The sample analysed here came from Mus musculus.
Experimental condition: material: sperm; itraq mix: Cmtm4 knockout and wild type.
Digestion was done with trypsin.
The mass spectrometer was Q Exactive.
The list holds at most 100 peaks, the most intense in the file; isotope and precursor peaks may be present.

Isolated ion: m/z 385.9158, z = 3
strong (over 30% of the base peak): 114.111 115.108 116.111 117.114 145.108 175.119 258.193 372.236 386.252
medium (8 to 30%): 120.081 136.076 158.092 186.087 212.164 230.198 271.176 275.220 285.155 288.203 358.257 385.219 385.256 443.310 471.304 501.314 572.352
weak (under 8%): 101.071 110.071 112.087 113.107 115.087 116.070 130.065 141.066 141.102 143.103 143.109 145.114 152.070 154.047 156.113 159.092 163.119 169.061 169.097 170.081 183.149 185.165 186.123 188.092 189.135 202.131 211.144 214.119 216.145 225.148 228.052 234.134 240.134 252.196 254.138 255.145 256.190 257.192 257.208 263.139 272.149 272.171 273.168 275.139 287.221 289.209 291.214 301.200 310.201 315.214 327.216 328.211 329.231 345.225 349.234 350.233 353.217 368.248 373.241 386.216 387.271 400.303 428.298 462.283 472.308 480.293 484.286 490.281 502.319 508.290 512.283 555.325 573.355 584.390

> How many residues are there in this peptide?
Number of residues: 9.

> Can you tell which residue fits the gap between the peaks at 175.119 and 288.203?
Gap of 113.084 observed, consistent with residue mass 113.084 for leucine or isoleucine (L/I).

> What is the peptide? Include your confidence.
[+144.1021]-LNVLANVIR
Confidence: 0.99

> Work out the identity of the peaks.
175.119 = y(1), 288.203 = y(2), 501.314 = y(4), 572.352 = y(5), 258.193 = b(1), 372.236 = b(2), 471.304 = b(3), 584.390 = b(4), 158.092 = y(1)-NH3, 271.176 = y(2)-NH3, 484.286 = y(4)-NH3, 555.325 = y(5)-NH3, 230.198 = a(1), 443.310 = a(3), 186.087 = int(AN), 186.123 = int(NV-CO), 214.119 = int(NV), 285.155 = int(ANV), 112.087 = imm(R-NH3), 145.108 = intact tag, 114.111 = tag reporter, 115.108 = tag reporter, 116.111 = tag reporter, 117.114 = tag reporter, 289.209 = y(2) isotope, 373.241 = b(2) isotope, 472.308 = b(3) isotope, 502.319 = y(4) isotope, 573.355 = y(5) isotope

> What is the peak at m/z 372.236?
For m/z 372.236, the assignment is b(2): the first 2 residues (LN), charge 1+.

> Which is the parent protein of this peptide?
2-oxoglutarate dehydrogenase complex component E1 (Ogdh, Q60597), residues 315 to 323 (shared; other genes: 1).

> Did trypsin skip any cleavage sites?
It has none.

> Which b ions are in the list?
b1, b2, b3 and b4.